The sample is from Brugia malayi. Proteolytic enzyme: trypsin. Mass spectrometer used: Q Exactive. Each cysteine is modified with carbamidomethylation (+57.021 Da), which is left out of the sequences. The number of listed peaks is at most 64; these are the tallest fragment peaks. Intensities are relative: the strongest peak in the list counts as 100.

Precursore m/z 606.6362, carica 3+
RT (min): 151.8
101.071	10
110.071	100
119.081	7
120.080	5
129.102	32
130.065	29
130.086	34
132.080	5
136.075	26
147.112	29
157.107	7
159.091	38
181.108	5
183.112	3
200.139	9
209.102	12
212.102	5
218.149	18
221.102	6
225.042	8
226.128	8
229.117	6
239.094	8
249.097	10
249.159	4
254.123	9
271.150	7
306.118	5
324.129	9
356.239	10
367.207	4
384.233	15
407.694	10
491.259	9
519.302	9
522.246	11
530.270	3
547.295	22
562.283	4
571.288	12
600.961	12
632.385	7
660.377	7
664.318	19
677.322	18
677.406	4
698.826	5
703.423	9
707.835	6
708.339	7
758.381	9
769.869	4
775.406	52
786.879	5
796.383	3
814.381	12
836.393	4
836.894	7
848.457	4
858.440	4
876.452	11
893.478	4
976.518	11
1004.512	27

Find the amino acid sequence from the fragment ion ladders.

Since the precursor at m/z 606.6362 has charge 3+, its neutral mass is 1816.887 Da.

The y series is read from the C-terminus and starts from water plus a proton (19.018):
y1 147.112: +128.094 = K
y2 218.149: +71.037 = A
y4 491.259: +273.110 = a gap, perhaps C(+57.02) + L/I, or S + W
y? 677.322: +186.063 = a gap, perhaps W, or A + D, or E + G
y? 814.381: +137.059 = H
Beyond the last y ion, up to the whole peptide (MH+): 1003.51 = an unread stretch

The b series is read from the N-terminus and starts from a proton (1.007):
b2 271.150: +270.143 = a gap, perhaps N + R
b3 384.233: +113.083 = L/I
b4 547.295: +163.062 = Y
b5 660.377: +113.082 = L/I
b6 775.406: +115.029 = D
b7 876.452: +101.046 = T
b8 1004.512: +128.060 = Q

From these steps alone: <270.143>LYLDTQH<186.063><273.110>AK. Any L could be I.

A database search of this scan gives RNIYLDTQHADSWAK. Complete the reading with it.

Gap 270.143 -> RN (270.144)
Gap 186.063 -> AD (186.064)
Gap 273.110 -> SW (273.111)
The whole peptide comes to 1816.886 Da, against 1816.887 measured.

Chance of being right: 99%
Peak labels:
101.07,Imm-Q
110.07,Imm-H
129.10,y1-H2O
130.09,y1-NH3
136.08,Imm-Y
147.11,y1
159.09,Imm-W
181.11,internal-HA-CO
200.14,y2-H2O
209.10,internal-HA
218.15,y2
229.12,internal-LD
254.12,b2-NH3
271.15,b2
324.13,internal-HAD
356.24,a3
367.21,b3-NH3
384.23,b3
407.69,y7²⁺
491.26,y4
519.30,a4
522.25,y9²⁺
530.27,b4-NH3
547.30,b4
562.28,b9-H2O²⁺
571.29,b9²⁺
600.96,parent-NH3³⁺
632.39,a5
660.38,b5
664.32,b11²⁺
677.32,y6
698.83,b12-H2O²⁺
707.84,b12²⁺
708.34,b12²⁺+i
758.38,b6-NH3
775.41,b6
814.38,y7
836.39,b14²⁺
836.89,b14²⁺+i
848.46,a7
858.44,b7-H2O
876.45,b7
976.52,a8
1004.51,b8